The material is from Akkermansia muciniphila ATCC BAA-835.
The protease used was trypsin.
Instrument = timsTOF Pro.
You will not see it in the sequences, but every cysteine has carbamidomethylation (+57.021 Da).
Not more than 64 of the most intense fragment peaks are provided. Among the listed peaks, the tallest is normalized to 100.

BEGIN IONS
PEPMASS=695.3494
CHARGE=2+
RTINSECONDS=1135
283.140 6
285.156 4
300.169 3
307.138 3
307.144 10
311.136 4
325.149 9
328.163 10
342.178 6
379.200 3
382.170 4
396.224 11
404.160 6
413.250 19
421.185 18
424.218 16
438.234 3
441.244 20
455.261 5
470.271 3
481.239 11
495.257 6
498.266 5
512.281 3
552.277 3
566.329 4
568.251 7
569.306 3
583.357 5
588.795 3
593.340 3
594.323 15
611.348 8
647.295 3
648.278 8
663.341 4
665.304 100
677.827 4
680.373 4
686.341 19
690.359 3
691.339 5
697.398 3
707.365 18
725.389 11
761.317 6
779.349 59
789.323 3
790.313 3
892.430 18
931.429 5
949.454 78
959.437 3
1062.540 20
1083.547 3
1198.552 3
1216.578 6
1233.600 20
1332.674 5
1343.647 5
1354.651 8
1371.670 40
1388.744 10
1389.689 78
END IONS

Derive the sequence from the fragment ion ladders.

Precursor m/z 695.3494, charge 2+, neutral mass 1388.684 Da.

y fragments, read from the C-terminus, starting with one water and one proton (19.018):
y2 307.144: +288.126 = a gap that may be C(+57.02) + K (this step gives no order)
y3 421.185: +114.041 = N
y4 568.251: +147.066 = F
y5 665.304: +97.053 = P
y6 779.349: +114.045 = N
y7 892.430: +113.081 = L/I
y8 949.454: +57.024 = G
y9 1062.540: +113.086 = L/I
y11 1233.600: +171.060 = a gap that may be G + N (this step gives no order)
y12 1332.674: +99.074 = V
The whole peptide (MH+) lies 57.02 above the last y ion, matching G

b series, read from the N-terminus, starting from a proton (1.007):
b ion 328.163: +327.156 = an open gap
b ion 441.244: +113.081 = L/I
b ion 498.266: +57.022 = G
b ion 611.348: +113.082 = L/I
b ion 725.389: +114.041 = N
b ion 1083.547: +358.158 = an open gap
End of the b ladder to MH+ - H2O: 288.13 = a gap that may be C(+57.02) + K (this step gives no order)

Partial sequence: GV<gap 171.060>LGLNPFN<gap 288.126>. Each L may be isoleucine.

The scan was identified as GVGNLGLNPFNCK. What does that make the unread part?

The gap of 171.060 is GN, calculated 171.064.
The gap of 288.126 is C[+57.0215]K, calculated 288.126.
Calculated mass 1388.687 Da; observed 1388.684 Da.

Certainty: 99%
Interpreted peaks:
| m/z | ion |
|---|---|
| 285.156 | internal GNL |
| 307.144 | y2 |
| 311.136 | b4-NH3 |
| 328.163 | b4 |
| 342.178 | internal GNLG |
| 404.160 | y3-NH3 |
| 413.250 | a5 |
| 421.185 | y3 |
| 424.218 | b5-NH3 |
| 441.244 | b5 |
| 470.271 | a6 |
| 481.239 | b6-NH3 |
| 498.266 | b6 |
| 568.251 | y4 |
| 583.357 | a7 |
| 588.795 | y10^2 |
| 593.340 | b7-H2O |
| 594.323 | b7-NH3 |
| 611.348 | b7 |
| 648.278 | y5-NH3 |
| 665.304 | y5 |
| 686.341 | precursor-H2O^2 |
| 697.398 | a8 |
| 725.389 | b8 |
| 779.349 | y6 |
| 892.430 | y7 |
| 949.454 | y8 |
| 1062.540 | y9 |
| 1083.547 | b11 |
| 1216.578 | y11-NH3 |
| 1233.600 | y11 |
| 1332.674 | y12 |
| 1389.689 | precursor |